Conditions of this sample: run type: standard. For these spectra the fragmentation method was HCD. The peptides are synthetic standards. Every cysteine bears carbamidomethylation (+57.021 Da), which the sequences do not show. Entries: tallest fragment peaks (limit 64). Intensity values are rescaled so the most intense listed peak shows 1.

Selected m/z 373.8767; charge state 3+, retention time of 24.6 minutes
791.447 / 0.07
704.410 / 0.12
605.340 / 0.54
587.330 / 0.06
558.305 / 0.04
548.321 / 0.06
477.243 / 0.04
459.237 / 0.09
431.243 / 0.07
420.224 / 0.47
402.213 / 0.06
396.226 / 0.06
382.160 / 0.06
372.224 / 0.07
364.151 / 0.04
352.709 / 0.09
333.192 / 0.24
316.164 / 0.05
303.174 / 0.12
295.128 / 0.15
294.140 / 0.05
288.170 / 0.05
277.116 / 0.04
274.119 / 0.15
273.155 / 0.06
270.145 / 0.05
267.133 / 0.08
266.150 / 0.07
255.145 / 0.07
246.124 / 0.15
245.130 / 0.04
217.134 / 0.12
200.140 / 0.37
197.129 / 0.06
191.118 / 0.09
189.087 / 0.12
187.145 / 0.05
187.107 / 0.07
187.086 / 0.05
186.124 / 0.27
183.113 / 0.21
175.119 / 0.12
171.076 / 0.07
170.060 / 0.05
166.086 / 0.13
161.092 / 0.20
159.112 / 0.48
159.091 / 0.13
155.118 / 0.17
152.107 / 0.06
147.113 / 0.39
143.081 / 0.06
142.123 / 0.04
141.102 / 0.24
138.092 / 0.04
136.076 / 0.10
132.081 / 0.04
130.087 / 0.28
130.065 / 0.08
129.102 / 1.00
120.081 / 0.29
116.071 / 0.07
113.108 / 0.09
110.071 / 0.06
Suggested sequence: NLTSVGKSWK
Confidence: almost certain, 99%
Other possibilities: none close
Formula: C50H82N14O15
Calculated mass: 1118.6084 Da
Error: -0.1 ppm
Share of listed intensity explained: 50%
Stretches of unproven order: N1-T3
Peak annotations:
y1+ 147.11
y2+ 333.19
y3+ 420.22
y4+ 548.32
y5+ 605.34
y5++ 303.17
y6+ 704.41
y6++ 352.71
y7+ 791.45
y7++ 396.23
y1-H2O+ 129.10
y1-NH3+ 130.09
y2-NH3+ 316.16
y3-H2O+ 402.21
y4-NH3++ 266.15
y5-H2O+ 587.33
a2+ 200.14
GKS-H2O internal 255.15
GKS internal 273.16
SVGK internal 372.22
GKSW internal 459.24
immonium W 159.09